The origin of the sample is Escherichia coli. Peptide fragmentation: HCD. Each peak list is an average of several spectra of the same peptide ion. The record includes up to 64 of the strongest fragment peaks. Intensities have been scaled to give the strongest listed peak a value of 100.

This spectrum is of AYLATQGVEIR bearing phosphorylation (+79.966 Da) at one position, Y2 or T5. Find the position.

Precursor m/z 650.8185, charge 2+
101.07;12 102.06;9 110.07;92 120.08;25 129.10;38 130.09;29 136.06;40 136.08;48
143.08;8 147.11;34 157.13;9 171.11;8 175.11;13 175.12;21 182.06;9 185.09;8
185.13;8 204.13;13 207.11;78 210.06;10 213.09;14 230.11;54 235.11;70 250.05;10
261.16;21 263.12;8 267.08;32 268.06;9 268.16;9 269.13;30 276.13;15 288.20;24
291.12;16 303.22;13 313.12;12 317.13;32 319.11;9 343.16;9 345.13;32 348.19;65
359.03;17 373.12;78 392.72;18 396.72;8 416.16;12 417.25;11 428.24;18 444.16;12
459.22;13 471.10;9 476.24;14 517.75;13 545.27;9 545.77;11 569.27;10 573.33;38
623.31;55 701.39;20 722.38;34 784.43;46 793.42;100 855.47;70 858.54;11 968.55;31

The modification is assigned to T5: AYLAT[+79.9663]QGVEIR. The observation of b2 at 235.11 and b3 at 348.19 is consistent with T5 and inconsistent with Y2.

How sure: 0.99
Identified fragments:
y1 175.12
y2 288.20
y3 417.25
y5 573.33
y6 701.39
b2 235.11
b3 348.19
y7-H3PO4 784.43
y7-H3PO4^2 392.72
y8-H3PO4 855.47
y8-H3PO4^2 428.24
y9-H3PO4 968.55
a2 207.11
Imm-Q 101.07
Imm-E 102.06
Imm-Y 136.08